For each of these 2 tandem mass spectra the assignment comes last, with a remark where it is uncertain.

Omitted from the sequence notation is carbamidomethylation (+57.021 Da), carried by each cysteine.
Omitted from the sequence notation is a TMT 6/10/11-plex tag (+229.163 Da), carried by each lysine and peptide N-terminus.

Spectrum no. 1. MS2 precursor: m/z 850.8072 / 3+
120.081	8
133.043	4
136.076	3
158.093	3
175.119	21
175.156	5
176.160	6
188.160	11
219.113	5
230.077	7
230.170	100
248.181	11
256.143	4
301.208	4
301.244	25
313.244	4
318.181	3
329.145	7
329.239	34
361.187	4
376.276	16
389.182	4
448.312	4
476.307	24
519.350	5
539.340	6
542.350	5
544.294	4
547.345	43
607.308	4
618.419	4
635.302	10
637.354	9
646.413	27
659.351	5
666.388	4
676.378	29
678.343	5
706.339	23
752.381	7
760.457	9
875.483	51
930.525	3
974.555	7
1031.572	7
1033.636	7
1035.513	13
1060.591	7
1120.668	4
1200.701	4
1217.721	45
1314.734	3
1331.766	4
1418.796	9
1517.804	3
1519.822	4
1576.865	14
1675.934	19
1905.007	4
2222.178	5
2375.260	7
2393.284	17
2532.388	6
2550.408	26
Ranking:
1. LGFGGVDSKSEGGATGHGTK as its M+1 isotope [50%]
2. other [50%]
Precursor neutral mass: 2549.400 Da (M+1 peak)
Fragment assignments: 120.081 [imm F], 230.170 [intact tag], 376.276 [y1], 519.350 [a3], 547.345 [b3], 607.308 [y11-17^2], 760.457 [b6], 875.483 [b7]

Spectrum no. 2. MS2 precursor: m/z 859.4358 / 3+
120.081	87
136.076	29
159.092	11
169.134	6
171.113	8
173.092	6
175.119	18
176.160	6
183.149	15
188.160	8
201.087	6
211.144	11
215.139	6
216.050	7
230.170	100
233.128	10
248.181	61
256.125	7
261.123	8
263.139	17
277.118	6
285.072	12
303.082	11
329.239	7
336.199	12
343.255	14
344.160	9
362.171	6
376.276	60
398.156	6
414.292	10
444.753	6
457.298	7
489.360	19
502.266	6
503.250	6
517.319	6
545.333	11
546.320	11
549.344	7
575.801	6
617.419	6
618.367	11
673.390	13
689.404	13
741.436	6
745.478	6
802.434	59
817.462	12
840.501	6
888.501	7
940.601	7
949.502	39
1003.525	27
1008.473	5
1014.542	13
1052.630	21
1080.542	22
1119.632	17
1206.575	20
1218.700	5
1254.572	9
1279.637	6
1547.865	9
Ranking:
1. LAMQEFMILPTGASSFTEAM(ox)R [55%]
2. LAMQEFM(ox)ILPTGASSFTEAMR [10%]
3. other [35%]
Precursor neutral mass: 2575.286 Da
Fragment assignments (top candidate): 120.081 [imm F], 175.119 [y1], 230.170 [intact tag], 343.255 [b1], 414.292 [b2], 545.333 [b3], 673.390 [b4], 802.434 [b5], 949.502 [b6], 1008.473 [y10-64], 1080.542 [b7], 1206.575 [y12-64]

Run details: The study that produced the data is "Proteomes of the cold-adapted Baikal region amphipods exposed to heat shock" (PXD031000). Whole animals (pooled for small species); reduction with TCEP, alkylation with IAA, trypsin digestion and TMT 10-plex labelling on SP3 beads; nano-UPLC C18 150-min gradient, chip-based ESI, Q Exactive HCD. The peptides result from digestion with trypsin. Instrument = Q Exactive. Processing: isotope clusters collapsed and converted to charge 1; other peaks left as measured.